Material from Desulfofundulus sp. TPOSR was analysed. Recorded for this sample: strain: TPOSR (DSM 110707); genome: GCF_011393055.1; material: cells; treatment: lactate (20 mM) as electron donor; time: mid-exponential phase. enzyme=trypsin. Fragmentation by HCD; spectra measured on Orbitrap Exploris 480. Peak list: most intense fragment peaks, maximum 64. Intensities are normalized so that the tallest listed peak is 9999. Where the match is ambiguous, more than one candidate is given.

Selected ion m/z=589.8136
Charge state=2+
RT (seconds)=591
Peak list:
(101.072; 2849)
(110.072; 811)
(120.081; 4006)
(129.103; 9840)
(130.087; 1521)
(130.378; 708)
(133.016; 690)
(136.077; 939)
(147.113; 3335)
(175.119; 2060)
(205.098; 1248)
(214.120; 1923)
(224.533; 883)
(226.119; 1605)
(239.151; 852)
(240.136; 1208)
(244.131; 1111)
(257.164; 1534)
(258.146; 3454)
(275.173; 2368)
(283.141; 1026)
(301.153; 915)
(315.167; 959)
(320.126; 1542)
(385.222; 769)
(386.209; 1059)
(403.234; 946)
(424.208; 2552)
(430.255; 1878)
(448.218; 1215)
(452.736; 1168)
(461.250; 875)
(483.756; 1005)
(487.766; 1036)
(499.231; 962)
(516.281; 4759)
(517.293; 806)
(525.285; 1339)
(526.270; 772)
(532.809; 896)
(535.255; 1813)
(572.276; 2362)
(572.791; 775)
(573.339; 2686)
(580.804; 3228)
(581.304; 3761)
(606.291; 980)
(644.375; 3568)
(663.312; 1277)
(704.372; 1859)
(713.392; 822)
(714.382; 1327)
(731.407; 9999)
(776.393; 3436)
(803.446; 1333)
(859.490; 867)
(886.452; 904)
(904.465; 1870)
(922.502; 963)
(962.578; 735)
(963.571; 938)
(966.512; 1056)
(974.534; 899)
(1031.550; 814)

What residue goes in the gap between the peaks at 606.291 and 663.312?
They sit 57.021 apart, and that matches glycine (G) (residue mass 57.021).

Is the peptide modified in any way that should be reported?
No reportable modification.

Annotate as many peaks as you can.
101.07: imm. Q, 120.08: imm. F, 129.10: y1-18, 130.09: y1-17, 147.11: y1, 205.10: b2, 244.13: int. DK, 257.16: y2-18, 258.15: y2-17, 275.17: y2, 301.15: int. GDK, 320.13: b3, 385.22: y3-18, 386.21: y3-17, 403.23: y3, 430.26: y8^2+, 448.22: b4, 452.74: b9^2+, 487.77: y9^2+, 516.28: y10^2+, 535.26: b5, 573.34: y5, 580.80: parent-18^2+, 581.30: parent-17^2+, 606.29: b6, 644.38: y6, 663.31: b7, 713.39: y7-18, 714.38: y7-17, 731.41: y7, 776.39: b8, 859.49: y8, 886.45: b9-18, 904.47: b9, 974.53: y9, 1031.55: y10

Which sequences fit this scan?
FGDKSAGLQQK
Est. probability: 0.99
Could also be: nothing close

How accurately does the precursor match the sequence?
Against the calculated m/z of 589.8118, the error is +3.0 ppm.

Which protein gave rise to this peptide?
Transposase (putative) YhgA-like domain-containing protein (SAMN02745219_01536, A0A1M6FSP8, Desulfofundulus thermosubterraneus), residues 271 to 281; number of other genes with the same peptide: 1.